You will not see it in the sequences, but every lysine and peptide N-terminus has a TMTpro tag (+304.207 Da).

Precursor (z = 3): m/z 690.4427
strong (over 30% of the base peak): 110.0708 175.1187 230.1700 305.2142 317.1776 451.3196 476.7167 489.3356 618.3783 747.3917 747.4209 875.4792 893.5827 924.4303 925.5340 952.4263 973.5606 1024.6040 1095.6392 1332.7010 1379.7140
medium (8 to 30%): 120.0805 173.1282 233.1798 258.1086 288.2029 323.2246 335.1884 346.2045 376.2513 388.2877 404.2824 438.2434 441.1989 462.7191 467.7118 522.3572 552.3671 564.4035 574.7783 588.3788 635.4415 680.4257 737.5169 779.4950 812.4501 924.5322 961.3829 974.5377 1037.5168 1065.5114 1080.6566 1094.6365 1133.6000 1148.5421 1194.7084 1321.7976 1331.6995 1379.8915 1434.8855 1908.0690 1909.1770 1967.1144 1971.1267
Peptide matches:
#1 VKEDLQLALK	0.90
Modified residues: only the fixed ones
Chemical formula: C76[13C]21H168N16[15N]6O25
Monoisotopic mass: 2068.3078 Da
Precursor mass error: -0.7 ppm
Bonds covered: 6 of 9
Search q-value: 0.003
Protein match: Guanine nucleotide exchange factor DBS (Mcf2l, Q64096)
Species: Mus musculus
Residues the ladder does not order: K2-D4, L5-Q6
Peak assignments:
| m/z | ion |
|---|---|
| 305.2142 | whole tag |
| 404.2824 | b1 |
| 451.3196 | y1 |
| 564.4035 | y2 |
| 635.4415 | y3 |
| 1080.6566 | b4 |
| 1321.7976 | b6 |
| 1434.8855 | b7 |

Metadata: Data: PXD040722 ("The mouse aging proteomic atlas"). The biological material was derived from Mus musculus. Conditions of this sample: strain: C57BL/6J; genotype: wild type; mixed in run: ages 6, 15, 24 and 30 months. Proteins were digested with trypsin. Run on Orbitrap Fusion Lumos.